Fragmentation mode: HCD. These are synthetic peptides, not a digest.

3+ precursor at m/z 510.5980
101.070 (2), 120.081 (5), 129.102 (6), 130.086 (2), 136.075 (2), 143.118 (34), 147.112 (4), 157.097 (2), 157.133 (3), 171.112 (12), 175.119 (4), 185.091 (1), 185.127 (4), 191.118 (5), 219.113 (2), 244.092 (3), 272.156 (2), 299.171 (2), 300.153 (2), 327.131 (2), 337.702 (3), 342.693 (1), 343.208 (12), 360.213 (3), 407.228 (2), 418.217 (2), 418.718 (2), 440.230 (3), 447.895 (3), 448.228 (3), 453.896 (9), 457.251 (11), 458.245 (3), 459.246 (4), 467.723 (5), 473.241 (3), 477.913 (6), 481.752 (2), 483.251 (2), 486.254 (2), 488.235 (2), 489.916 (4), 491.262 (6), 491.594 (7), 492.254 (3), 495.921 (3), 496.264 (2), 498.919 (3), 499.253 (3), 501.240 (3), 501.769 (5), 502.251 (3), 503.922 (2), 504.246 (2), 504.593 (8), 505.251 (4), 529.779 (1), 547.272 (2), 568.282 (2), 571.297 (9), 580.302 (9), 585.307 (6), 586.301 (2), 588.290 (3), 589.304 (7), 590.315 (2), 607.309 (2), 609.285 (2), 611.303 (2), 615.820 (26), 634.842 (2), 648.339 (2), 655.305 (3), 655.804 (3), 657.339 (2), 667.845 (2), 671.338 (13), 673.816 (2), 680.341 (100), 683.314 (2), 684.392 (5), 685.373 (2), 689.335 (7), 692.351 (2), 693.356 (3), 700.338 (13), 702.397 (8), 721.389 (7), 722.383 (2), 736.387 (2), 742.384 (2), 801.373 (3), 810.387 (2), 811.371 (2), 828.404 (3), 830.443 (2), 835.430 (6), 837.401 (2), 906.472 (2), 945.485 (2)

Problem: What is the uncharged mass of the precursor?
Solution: 1528.772 Da = 3 × (m/z − 1.00728).

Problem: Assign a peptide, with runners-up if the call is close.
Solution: GIEATRNVTEHFR
Confidence: 0.99

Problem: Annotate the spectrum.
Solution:
imm(F): 120.081
a2: 143.118
b2: 171.112
y1: 175.119
b3: 300.153
y11+++: 453.896
y3: 459.246
y12+++: 491.594
precursor-H2O+++: 504.593
y8++: 529.779
y9-H2O++: 571.297
y9++: 580.302
y4: 588.290
y10-NH3++: 607.309
y10++: 615.820
y11++: 680.341
y5: 689.335
b7: 742.384